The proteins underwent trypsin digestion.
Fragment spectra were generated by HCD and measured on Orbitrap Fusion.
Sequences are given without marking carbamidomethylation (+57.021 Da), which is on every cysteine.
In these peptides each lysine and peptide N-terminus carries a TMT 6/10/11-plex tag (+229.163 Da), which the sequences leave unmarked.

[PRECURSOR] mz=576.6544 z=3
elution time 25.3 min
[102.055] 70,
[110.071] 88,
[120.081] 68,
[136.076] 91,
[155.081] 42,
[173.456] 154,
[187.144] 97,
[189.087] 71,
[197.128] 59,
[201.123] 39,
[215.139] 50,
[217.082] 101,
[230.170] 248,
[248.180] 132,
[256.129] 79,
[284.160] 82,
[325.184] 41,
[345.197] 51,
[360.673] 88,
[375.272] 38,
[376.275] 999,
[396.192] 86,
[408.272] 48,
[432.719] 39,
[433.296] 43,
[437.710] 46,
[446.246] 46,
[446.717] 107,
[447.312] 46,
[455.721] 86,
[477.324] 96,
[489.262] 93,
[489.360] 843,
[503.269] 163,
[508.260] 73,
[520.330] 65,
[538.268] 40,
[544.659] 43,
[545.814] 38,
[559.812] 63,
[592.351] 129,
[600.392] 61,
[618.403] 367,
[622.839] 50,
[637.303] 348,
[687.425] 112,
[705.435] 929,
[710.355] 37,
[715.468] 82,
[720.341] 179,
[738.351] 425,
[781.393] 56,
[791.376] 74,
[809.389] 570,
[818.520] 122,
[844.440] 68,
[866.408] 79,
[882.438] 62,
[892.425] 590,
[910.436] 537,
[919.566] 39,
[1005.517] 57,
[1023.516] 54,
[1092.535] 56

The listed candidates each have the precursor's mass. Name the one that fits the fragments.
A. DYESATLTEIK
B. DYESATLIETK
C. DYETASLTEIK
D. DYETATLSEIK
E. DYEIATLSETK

D, peptide DYETATLSEIK. The b and y ion matches total 6 for A, 5 for B, 9 for C, 13 for D and 5 for E.

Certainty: confident, 99%
Interpreted peaks: 376.275 [y1], 705.435 [y4], 489.360 [y2], 892.425 [b6-18], 809.389 [b5], 910.436 [b6], 738.351 [b4], 618.403 [y3], 637.303 [b3], 230.170 [tag ion], 720.341 [b4-18], 818.520 [y5], 687.425 [y4-18], 217.082 [int. SE], 187.144 [int. TL-28], 136.076 [imm. Y], 791.376 [b5-18], 508.260 [b2], 189.087 [int. SE-28], 102.055 [imm. E], 882.438 [a6], 600.392 [y3-18], 197.128 [int. TL-18], 1005.517 [b7-18], 1092.535 [b8-18], 781.393 [a5], 1023.516 [b7], 345.197 [b1], 215.139 [int. TL], 919.566 [y6], 201.123 [int. LS], 710.355 [a4]